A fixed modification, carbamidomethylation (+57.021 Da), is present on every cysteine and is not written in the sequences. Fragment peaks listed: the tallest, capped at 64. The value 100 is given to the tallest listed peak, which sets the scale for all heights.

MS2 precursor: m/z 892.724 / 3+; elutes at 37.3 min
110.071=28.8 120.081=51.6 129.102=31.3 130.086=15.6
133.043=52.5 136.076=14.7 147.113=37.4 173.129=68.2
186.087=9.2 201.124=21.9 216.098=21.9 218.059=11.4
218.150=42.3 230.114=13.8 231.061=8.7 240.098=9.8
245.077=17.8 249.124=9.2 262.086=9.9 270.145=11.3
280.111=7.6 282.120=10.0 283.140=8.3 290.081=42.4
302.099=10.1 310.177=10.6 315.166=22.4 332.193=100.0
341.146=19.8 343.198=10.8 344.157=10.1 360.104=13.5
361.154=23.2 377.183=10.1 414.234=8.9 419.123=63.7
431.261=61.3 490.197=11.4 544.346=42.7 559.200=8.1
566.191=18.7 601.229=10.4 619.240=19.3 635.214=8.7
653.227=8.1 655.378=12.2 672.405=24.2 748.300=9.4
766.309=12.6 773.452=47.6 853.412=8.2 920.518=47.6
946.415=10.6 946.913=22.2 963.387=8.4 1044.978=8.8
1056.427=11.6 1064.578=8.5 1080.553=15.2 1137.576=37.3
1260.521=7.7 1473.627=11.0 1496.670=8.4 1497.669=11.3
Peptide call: SICEEFSQQADDEGCFTQLVNAK (prob. 0.99)
Calculated mass: 2675.1479 Da; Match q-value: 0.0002; Measured neutral mass: 2675.150 Da; Residues the ladder does not order: S1-I2, S7-A10, D11-E13
Ions assigned: 147.113 y1 +K, 218.150 y2 +A, 332.193 y3 +N, 431.261 y4 +V, 544.346 y5 +L, 672.405 y6 +Q, 773.452 y7 +T, 920.518 y8 +F, 1080.553 y9 +C, 1137.576 y10 +G, 1496.670 y13 +DDE, 201.124 b2 +SI, 361.154 b3 +C, 490.197 b4 +E, 619.240 b5 +E, 766.309 b6 +F, 129.102 y1-H2O, 130.086 y1-NH3, 315.166 y3-NH3, 414.234 y4-NH3, 655.378 y6-NH3, 601.229 b5-H2O, 748.300 b6-H2O, 963.387 b8-H2O, 173.129 a2, 186.087 int. NA, 216.098 int. SQ, 218.059 int. GC, 230.114 int. TQ, 231.061 int. DD, 245.077 int. DE, 249.124 int. FT, 262.086 int. CE-CO, 290.081 int. CE, 302.099 int. ADD, 343.198 int. TQL, 344.157 int. SQQ, 360.104 int. DDE, 377.183 int. FTQ, 419.123 int. CEE, 566.191 int. CEEF, 120.081 immonium F, 133.043 immonium C(cam), 1497.669 y13 isotope

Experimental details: The enzyme used for digestion was trypsin. Analysis was carried out on Q Exactive.